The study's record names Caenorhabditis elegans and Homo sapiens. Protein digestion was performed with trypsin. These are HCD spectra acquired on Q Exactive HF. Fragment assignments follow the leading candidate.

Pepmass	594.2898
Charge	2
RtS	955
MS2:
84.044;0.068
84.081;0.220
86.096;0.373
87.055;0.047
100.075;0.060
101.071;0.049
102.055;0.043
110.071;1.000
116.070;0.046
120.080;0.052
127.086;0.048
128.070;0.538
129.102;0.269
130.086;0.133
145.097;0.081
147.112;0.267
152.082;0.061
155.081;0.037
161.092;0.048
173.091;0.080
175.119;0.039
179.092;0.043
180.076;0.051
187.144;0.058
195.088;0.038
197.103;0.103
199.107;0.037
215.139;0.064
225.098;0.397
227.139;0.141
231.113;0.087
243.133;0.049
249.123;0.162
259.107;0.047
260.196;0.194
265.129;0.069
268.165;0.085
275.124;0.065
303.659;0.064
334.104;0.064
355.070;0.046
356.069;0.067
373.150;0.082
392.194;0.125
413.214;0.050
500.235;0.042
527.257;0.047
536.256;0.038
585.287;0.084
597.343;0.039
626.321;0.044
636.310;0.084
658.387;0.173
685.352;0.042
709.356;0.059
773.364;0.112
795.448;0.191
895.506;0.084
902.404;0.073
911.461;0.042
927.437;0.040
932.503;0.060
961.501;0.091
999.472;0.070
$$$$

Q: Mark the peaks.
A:
147.11 → y1 +K
413.21 → y3 +HE
527.26 → y4 +N
626.32 → y5 +V
773.36 → y6 +M[Oxidation]
902.40 → y7 +E
173.09 → b2 +AT
129.10 → y1-H2O
130.09 → y1-NH3
155.08 → b2-H2O
268.17 → b3-H2O
145.10 → a2
585.29 → precursor-H2O^2+
84.04 → imm E-H2O
84.08 → imm K-NH3
86.10 → imm L/I
87.06 → imm N
102.06 → imm E
110.07 → imm H

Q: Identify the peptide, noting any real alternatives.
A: ATLEM[Oxidation]VNHEK [99%]

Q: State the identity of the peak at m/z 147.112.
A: It is y1 at m/z 147.112: the last residue (K), charge 1+.

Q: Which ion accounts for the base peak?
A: m/z 110.071 is labelled imm H, which refers to the immonium ion of histidine.

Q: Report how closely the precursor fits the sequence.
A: Calc. m/z 594.2899, error -0.1 ppm.

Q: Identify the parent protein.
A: Neurofilament medium polypeptide (NEFM, P07197, Homo sapiens), residues 159 to 168.